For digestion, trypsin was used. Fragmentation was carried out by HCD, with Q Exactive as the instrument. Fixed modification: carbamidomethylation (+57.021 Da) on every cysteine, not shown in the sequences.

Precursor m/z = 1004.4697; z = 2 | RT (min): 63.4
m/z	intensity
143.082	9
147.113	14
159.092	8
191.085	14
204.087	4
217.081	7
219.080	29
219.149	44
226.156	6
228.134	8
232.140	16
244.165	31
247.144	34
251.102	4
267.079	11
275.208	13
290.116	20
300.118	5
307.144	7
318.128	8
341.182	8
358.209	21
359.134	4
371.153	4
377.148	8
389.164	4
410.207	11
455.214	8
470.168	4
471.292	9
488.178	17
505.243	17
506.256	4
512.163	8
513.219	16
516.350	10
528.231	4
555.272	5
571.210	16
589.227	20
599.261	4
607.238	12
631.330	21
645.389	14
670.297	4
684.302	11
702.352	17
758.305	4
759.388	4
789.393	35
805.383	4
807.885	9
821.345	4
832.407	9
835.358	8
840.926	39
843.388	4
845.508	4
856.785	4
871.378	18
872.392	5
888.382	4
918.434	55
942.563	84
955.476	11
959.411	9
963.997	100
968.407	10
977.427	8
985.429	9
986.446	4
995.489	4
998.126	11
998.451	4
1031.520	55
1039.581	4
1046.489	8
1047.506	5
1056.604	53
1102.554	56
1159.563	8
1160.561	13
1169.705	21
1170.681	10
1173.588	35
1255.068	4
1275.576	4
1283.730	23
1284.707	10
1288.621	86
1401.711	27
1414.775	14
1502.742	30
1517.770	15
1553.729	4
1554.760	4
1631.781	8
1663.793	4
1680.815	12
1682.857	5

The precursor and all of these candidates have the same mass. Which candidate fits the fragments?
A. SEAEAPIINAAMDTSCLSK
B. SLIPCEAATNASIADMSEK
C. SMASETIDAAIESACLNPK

SMASETIDAAIESACLNPK, candidate C. A count of matched b and y ions gives 3 for A, 1 for B and 21 for C.

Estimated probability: 99%
Annotated peaks: 143.082 int. AA, 147.113 y1, 191.085 a2, 217.081 int. SE, 219.080 b2, 226.156 y2-H2O, 228.134 int. LN, 244.165 y2, 290.116 b3, 300.118 int. SET-H2O, 318.128 int. SET, 341.182 y3-NH3, 358.209 y3, 359.134 b4-H2O, 377.148 b4, 389.164 int. ASET, 471.292 y4, 488.178 b5-H2O, 589.227 b6-H2O, 607.238 b6, 631.330 y5, 702.352 y6, 789.393 y7, 807.885 y15-NH3++, 835.358 b8, 888.382 b9-H2O, 918.434 y8, 959.411 b10-H2O, 977.427 b10, 1031.520 y9, 1102.554 y10, 1173.588 y11, 1288.621 y12, 1401.711 y13, 1502.742 y14, 1631.781 y15